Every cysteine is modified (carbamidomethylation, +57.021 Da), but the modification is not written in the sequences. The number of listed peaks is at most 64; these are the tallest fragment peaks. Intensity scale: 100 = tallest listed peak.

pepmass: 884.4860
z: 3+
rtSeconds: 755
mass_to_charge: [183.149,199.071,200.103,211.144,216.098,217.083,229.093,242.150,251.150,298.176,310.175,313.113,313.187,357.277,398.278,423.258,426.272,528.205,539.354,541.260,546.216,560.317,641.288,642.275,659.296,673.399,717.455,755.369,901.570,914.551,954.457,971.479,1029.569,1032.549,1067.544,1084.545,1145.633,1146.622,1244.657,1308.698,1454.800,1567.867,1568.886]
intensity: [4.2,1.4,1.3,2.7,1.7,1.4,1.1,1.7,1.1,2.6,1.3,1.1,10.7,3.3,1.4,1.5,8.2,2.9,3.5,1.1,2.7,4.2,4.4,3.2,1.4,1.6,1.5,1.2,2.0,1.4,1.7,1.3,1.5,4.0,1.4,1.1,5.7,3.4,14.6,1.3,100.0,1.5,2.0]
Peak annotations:
int IP-CO: 183.149
b2-H2O: 199.071
int QA: 200.103
int IP: 211.144
int TN: 216.098
b2: 217.083
int NN: 229.093
int IQ: 242.150
int IH: 251.150
int PIS: 298.176
y2: 310.175
b3-H2O: 313.113
int IQA: 313.187
y3: 423.258
int LIQA: 426.272
b5-H2O: 528.205
int PISQD: 541.260
b5: 546.216
y4: 560.317
b6-H2O: 641.288
b6-NH3: 642.275
b6: 659.296
y5: 673.399
b7-NH3: 755.369
y7: 914.551
b9-NH3: 954.457
b9: 971.479
y8: 1029.569
b10-NH3: 1067.544
b10: 1084.545
y10: 1244.657
y12: 1454.800
y13: 1567.867
Top hit: DTNNTLIQALIPISQDLQIHIYK
Probability correct: 99%
Also possible: none in contention
Modified residues: none
Formula: C119H195N31O37
Mass error: +1.2 ppm
Explained intensity: 87%
Bonds covered: 13 of 22
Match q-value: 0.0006

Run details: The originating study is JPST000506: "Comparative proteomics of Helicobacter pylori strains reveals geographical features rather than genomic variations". Experimental condition: organism: Helicobacter pylori. Enzyme: trypsin.